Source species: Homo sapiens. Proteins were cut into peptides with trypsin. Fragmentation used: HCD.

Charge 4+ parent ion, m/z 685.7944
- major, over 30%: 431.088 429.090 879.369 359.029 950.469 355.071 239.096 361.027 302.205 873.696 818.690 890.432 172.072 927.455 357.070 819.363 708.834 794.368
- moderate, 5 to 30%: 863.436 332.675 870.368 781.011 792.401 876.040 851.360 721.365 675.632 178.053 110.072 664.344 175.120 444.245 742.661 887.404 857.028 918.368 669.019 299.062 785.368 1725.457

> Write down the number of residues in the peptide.
Residue count: 28.

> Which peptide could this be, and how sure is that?
NGDNNSNHNGEGNGQSGHSAAGPGFTSR
Match confidence: secure

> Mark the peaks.
950.469 → y10
818.690 → y25^3+
172.072 → b2
708.834 → y15^2+
794.368 → y17^2+
863.436 → y9
332.675 → y6^2+
792.401 → y8
876.040 → y27^3+
721.365 → y7
675.632 → y21^3+
110.072 → imm H
664.344 → y6
175.120 → y1
742.661 → y23^3+
887.404 → y19^2+
857.028 → y26^3+
785.368 → y17-18^2+

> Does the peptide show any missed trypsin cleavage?
Count: 0.

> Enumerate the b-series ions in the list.
b2.

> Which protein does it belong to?
Transcription factor 20 (TCF20, Q9UGU0), residues 668 to 695.

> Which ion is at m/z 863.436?
Peak at m/z 863.436, assigned y9: the last 9 residues (AAGPGFTSR), charge 1+.